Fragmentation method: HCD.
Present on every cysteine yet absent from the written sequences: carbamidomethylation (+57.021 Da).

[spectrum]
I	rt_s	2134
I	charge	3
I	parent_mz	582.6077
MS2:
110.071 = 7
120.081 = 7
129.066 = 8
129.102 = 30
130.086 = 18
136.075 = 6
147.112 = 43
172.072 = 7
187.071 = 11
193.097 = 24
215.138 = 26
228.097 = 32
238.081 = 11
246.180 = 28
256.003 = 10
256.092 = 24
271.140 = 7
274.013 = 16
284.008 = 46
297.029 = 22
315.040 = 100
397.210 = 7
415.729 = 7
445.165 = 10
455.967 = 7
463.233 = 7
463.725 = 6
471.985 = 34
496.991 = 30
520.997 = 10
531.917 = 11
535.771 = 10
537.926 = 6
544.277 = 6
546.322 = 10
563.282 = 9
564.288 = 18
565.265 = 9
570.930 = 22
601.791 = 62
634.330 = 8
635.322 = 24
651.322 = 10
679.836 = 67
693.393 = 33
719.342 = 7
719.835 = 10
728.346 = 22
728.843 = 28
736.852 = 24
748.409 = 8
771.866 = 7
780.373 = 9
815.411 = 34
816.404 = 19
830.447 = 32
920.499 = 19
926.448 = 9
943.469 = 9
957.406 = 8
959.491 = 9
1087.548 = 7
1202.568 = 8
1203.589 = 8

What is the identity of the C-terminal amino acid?
K = lysine.

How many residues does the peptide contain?
16 residues long.

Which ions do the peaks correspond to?
y1 147.112, y2 246.180, y5 546.322, y6 693.393, y7 830.447, y7^2 415.729, y8 959.491, y9 1087.548, y9^2 544.277, y10 1202.568, y10^2 601.791, y11^2 651.322, y12^2 679.836, y13^2 736.852, y14^2 780.373, b2 187.071, b5 445.165, y1-H2O 129.102, y1-NH3 130.086, y13-NH3^2 728.346, y14-NH3^2 771.866, b3-H2O 256.092, internal NGV 271.140, H immonium 110.071, F immonium 120.081, y13-NH3^2+i 728.843

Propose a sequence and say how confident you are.
[Acetyl]-GSSNGVDQEHFSNVVK 99%

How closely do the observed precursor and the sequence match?
Calculated m/z: 582.6078; error: -0.2 ppm.

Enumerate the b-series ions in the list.
b2 and b5.

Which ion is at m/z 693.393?
The m/z 693.393 peak is y6, meaning the last 6 residues (FSNVVK), charge 1+.

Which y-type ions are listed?
y1, y2, y5, y6, y7, y8, y9, y10, y11, y12, y13 and y14.